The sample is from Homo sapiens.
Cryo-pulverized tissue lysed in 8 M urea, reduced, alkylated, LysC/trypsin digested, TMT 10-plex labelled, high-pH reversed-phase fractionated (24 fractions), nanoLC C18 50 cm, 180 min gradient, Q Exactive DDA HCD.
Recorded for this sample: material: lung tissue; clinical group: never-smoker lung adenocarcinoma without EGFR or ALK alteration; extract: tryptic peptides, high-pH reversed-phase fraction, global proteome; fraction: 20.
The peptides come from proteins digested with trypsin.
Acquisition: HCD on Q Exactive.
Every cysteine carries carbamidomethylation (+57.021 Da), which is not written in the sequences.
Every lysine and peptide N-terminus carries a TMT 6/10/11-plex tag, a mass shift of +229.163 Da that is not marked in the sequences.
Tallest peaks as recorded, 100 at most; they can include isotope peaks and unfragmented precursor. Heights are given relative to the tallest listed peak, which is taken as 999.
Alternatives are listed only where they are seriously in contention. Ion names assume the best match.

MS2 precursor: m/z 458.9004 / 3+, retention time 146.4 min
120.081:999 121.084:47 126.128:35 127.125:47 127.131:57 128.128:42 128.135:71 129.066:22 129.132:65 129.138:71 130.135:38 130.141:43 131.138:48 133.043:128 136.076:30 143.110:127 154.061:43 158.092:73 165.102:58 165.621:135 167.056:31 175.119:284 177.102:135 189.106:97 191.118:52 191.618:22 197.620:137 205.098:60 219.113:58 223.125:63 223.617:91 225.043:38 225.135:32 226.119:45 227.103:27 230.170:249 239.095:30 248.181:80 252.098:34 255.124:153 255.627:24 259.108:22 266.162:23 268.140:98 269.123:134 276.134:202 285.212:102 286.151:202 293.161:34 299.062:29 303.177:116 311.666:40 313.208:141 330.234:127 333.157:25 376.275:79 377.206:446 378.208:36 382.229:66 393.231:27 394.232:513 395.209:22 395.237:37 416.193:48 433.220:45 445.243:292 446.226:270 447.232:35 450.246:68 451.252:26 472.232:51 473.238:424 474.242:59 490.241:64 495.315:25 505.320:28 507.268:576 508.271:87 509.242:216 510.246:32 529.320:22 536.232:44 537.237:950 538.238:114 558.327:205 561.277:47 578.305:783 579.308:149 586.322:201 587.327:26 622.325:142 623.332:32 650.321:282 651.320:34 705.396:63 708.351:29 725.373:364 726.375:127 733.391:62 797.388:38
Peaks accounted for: 175.12 (y1 +R), 303.18 (y2 +Q), 450.25 (y3 +F), 507.27 (y4 +G), 578.31 (y5 +A), 725.37 (y6 +F), 377.21 (b1 +M[Oxidation]), 537.24 (b2 +C), 650.32 (b3 +L), 797.39 (b4 +F), 158.09 (y1-NH3), 286.15 (y2-NH3), 433.22 (y3-NH3), 490.24 (y4-NH3), 561.28 (y5-NH3), 708.35 (y6-NH3), 473.24 (b2-CH4SO), 586.32 (b3-CH4SO), 733.39 (b4-CH4SO), 509.24 (a2), 622.33 (a3), 129.07 (internal AG), 177.10 (internal GF-CO), 191.12 (internal FA-CO), 205.10 (internal GF), 219.11 (internal FA), 276.13 (internal FQ), 333.16 (internal GFQ), 120.08 (imm(F)), 133.04 (imm(C(cam))), 230.17 (tag ion), 126.13 (tag reporter), 127.13 (tag reporter), 127.13 (tag reporter), 128.13 (tag reporter), 128.14 (tag reporter), 129.13 (tag reporter), 129.14 (tag reporter), 130.14 (tag reporter), 130.14 (tag reporter), 131.14 (tag reporter), 121.08 (imm(F) iso1), 378.21 (b1 iso1), 451.25 (y3 iso1), 474.24 (b2-CH4SO iso1), 508.27 (y4 iso1), 510.25 (a2 iso1), 538.24 (b2 iso1), 579.31 (y5 iso1), 587.33 (b3-CH4SO iso1), 623.33 (a3 iso1), 651.32 (b3 iso1), 726.38 (y6 iso1)
Candidate: M[Oxidation]CLFAGFQR
Match probability: 99%
Competing matches: none close
Modified residues: oxidation on M1
Calculated mass: 1373.6787 Da
Precursor mass error: +0.5 ppm
Share of listed intensity explained: 69%
Bond coverage: 8 of 8
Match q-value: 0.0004
Organism: Homo sapiens
Order not fixed by the main ion series: none